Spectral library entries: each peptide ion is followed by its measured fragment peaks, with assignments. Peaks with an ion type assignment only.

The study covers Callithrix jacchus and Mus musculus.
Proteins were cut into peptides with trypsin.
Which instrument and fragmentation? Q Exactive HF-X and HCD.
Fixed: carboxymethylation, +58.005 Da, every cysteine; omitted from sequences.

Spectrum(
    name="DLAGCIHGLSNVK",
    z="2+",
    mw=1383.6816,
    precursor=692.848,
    msms={110.071: (27, "imm H"), 129.102: (48, "y1-H2O"), 130.086: (22, "y1-NH3"), 147.113: (35, "y1"), 157.133: (13, "internal LA-CO"), 185.128: (12, "internal LA"), 201.123: (100, "a2"), 229.118: (59, "b2"), 242.151: (7, "internal LAG"), 246.182: (7, "y2"), 290.080: (7, "internal AGC"), 300.153: (11, "b3"), 357.175: (8, "b4"), 447.255: (11, "y4"), 518.190: (10, "b5"), 543.273: (11, "y10 2+"), 578.793: (17, "y11 2+"), 617.361: (36, "y6"), 754.419: (36, "y7"), 768.337: (8, "b7"), 867.515: (9, "y8"), 1085.535: (20, "y10"), 1139.510: (8, "b11"), 1156.570: (18, "y11")}
)
Confidence: 99%

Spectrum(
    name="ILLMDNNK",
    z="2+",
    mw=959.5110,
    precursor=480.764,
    msms={84.081: (13, "imm K-NH3"), 86.097: (100, "imm L/I"), 104.053: (15, "imm M"), 129.102: (18, "y1-H2O"), 130.086: (5, "y1-NH3"), 147.112: (10, "y1"), 199.180: (26, "a2"), 227.175: (11, "b2"), 490.223: (4, "y4"), 621.263: (4, "y5"), 734.346: (7, "y6")}
)
Confidence: 98%